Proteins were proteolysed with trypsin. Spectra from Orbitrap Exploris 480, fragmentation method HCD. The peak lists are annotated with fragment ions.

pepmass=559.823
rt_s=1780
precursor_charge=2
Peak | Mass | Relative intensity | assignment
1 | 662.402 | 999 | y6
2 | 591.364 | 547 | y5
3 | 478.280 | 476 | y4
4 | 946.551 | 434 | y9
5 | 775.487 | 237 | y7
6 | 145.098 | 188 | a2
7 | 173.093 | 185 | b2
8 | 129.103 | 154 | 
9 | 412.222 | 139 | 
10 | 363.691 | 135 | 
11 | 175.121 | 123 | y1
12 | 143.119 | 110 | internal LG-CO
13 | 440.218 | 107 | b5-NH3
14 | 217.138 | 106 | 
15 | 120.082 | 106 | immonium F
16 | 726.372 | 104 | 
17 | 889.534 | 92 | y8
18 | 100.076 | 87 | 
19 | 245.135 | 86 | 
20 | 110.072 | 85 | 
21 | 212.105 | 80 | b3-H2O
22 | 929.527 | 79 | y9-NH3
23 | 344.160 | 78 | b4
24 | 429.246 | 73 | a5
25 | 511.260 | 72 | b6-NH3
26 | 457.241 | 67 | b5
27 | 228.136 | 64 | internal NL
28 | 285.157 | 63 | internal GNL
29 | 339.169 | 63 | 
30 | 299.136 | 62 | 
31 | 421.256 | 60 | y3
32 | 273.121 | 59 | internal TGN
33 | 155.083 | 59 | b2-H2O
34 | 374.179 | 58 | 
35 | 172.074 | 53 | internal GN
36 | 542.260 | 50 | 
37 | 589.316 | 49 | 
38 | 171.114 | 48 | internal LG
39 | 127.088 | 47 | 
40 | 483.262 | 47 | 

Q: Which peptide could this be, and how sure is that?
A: ATGNLALGFVR 99%

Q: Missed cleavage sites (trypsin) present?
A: It has none.